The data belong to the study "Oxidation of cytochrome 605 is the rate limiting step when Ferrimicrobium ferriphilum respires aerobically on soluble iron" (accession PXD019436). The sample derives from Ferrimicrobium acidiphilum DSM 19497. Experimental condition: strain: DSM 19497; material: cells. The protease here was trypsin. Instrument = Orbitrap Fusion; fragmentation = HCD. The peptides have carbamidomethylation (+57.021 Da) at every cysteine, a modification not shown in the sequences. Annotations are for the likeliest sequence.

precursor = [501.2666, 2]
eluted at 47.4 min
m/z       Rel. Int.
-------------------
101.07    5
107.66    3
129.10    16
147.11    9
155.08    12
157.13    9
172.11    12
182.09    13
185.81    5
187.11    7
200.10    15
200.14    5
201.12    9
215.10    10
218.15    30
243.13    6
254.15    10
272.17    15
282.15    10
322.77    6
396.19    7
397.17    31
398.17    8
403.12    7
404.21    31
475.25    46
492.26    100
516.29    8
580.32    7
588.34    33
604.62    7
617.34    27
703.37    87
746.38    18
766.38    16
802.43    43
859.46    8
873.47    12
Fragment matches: 101.07 (a1), 129.10 (y1-H2O), 147.11 (y1), 172.11 (a2), 182.09 (b2-H2O), 187.11 (int(VD-CO)), 200.10 (b2), 200.14 (y2-H2O), 201.12 (y2-NH3), 215.10 (int(VD)), 218.15 (y2), 282.15 (b3-NH3), 396.19 (b4-H2O), 397.17 (b4-NH3), 404.21 (y4), 475.25 (y5), 492.26 (p-H2O++), 580.32 (b6-H2O), 588.34 (y6), 703.37 (y7), 766.38 (b8-H2O), 802.43 (y8), 873.47 (y9)
Ranked matches:
1) QAVDLAGEAK, probability 99%
Modified residues: none
Calculated mass: 1000.5189 Da
Error: -0.3 ppm
Explained intensity: 79%
Protein: Aspartate-proton symporter (yveA1, A0A0D8FWH4)
Location: 221-230